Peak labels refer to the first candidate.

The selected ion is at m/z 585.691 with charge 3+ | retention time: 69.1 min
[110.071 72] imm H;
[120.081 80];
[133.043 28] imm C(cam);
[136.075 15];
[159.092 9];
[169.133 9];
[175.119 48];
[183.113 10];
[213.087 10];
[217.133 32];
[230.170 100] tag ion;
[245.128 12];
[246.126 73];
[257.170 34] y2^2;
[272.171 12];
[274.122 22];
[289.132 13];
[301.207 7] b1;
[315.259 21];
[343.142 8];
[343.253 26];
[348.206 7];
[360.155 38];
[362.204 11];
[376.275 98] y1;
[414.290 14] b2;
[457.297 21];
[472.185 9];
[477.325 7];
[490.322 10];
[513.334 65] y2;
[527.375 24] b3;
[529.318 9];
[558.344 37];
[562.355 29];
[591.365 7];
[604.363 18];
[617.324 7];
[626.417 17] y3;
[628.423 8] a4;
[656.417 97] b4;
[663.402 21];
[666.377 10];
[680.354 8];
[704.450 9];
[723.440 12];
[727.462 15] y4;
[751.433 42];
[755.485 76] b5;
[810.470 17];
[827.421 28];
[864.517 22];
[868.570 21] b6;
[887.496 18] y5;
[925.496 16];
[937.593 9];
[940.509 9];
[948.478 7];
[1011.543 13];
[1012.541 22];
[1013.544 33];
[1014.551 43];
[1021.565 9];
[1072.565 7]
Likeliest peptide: (+229.16)-ALLEVIC(+57.02)TLHK(+229.16)
Confidence: very high
Modified residues: a TMT 6/10/11-plex tag on the N-terminus, carbamidomethylation on C7 and a TMT 6/10/11-plex tag on K11
Calculated monoisotopic mass: 1754.0530 Da
Share of listed intensity explained: 42%
Bond coverage: 10 of 10
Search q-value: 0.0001
Protein match: Phosphorylase b kinase gamma catalytic chain, skeletal muscle/heart isoform (Phkg1, P07934)
Location: 133-143
Neutral mass: 1754.051 Da
Residues whose order the peaks leave open: none

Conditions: The sample originates from Mus musculus. Experimental condition: strain: C57BL/6N; sex: male and female mixed in TMT set. The peptides come from proteins digested with trypsin. Acquired on Orbitrap Exploris 240 with HCD.